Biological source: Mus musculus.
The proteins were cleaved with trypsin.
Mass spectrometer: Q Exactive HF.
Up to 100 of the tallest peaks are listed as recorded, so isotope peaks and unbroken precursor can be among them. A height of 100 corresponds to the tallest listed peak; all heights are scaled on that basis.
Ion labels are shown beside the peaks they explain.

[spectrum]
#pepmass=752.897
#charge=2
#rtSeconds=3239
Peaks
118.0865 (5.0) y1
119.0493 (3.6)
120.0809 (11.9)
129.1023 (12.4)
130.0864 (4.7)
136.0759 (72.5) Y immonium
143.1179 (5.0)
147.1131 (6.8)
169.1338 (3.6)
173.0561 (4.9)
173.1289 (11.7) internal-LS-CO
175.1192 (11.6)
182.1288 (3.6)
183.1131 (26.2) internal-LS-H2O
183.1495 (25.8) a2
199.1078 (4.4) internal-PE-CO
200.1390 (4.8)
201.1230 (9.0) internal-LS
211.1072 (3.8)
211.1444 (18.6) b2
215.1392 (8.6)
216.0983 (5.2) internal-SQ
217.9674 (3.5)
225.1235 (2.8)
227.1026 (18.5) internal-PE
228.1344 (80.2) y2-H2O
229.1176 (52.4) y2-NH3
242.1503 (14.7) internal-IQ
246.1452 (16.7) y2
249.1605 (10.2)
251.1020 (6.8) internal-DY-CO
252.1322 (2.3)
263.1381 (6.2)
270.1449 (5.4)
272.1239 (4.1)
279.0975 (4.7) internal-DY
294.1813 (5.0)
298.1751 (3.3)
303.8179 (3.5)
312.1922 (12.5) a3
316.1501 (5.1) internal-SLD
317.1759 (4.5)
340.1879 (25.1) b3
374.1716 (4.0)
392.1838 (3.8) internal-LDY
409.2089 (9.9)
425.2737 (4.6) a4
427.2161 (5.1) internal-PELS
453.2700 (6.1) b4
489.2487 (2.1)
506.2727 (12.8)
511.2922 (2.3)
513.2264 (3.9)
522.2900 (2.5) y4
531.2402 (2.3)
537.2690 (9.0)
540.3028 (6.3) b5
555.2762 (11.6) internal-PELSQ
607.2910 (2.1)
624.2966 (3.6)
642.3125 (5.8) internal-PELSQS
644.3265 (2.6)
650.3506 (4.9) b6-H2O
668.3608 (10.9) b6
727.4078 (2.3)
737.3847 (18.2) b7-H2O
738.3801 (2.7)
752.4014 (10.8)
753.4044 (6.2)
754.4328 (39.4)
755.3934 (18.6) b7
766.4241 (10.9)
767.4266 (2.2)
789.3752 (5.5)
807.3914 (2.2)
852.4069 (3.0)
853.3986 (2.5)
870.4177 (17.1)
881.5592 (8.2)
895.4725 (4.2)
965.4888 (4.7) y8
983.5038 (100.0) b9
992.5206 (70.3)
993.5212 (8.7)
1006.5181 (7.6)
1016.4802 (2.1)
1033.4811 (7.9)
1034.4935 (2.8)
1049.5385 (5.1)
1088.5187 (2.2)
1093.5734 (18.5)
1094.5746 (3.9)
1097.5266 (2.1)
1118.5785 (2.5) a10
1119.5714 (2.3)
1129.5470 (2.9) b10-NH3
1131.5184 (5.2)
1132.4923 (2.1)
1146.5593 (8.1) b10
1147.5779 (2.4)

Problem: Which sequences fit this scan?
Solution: IPELSQSLDYIQV
Confidence in the match: confident

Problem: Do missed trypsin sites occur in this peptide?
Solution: No.